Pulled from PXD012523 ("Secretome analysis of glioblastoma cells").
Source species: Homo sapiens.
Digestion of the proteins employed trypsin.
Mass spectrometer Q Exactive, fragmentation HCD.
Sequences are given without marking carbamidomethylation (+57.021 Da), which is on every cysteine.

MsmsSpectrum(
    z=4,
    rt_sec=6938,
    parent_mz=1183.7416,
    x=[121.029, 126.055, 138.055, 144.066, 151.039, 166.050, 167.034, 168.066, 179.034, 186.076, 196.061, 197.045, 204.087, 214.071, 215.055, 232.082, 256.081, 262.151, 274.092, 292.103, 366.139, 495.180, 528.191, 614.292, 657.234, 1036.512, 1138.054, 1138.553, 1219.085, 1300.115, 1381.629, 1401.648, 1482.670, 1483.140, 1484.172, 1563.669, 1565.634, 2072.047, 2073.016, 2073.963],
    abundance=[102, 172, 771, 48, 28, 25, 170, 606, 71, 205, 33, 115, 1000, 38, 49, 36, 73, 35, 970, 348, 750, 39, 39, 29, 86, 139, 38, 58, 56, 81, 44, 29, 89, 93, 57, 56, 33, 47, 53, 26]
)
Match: no confident match
Measured neutral mass: 4730.937 Da